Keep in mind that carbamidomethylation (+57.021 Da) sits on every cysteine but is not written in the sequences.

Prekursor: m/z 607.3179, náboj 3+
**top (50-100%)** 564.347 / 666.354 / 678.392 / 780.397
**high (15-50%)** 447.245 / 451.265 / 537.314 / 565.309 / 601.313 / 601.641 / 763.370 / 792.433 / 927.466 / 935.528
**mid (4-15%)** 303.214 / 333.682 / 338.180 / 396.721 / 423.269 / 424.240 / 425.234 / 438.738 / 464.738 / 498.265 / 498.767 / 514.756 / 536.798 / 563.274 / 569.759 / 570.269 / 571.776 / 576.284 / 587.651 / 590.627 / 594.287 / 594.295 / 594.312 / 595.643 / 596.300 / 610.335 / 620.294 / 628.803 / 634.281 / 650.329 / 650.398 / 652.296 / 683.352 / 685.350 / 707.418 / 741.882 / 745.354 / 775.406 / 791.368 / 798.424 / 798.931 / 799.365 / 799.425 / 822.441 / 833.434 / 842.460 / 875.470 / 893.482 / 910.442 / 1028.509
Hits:
1) HSLLLNNTFNTFDRK, probability 99%
Error: -3.2 ppm
Matched intensity: 72%
Fragment assignments: 303.21 y2+, 333.68 y5++, 338.18 b3+, 396.72 b7++, 423.27 a4+, 438.74 b8-NH3++, 447.25 b8++, 451.27 b4+, 514.76 y8++, 563.27 y9-NH3++, 564.35 b5+, 565.31 y4+, 571.78 y9++, 601.31 prec-H2O+++, 601.64 prec-NH3+++, 620.29 y10-NH3++, 628.80 y10++, 650.40 a6+, 666.35 y5+, 678.39 b6+, 685.35 y11++, 741.88 y12++, 763.37 y6-NH3+, 775.41 b7-NH3+, 780.40 y6+, 792.43 b7+, 798.42 y13++, 798.93 y13++ isotope, 799.43 y13++ 2nd isotope, 833.43 y14-NH3++, 875.47 b8-H2O+, 893.48 b8+, 910.44 y7-NH3+, 927.47 y7+, 1028.51 y8+

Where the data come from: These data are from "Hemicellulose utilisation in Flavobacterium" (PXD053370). The sample material stems from Flavobacterium sp. F52. Sample conditions: strain: DSM2064 (UW101); material: whole cells; medium: minimal A medium with glucose. Proteolysis: trypsin. Run on Orbitrap Fusion.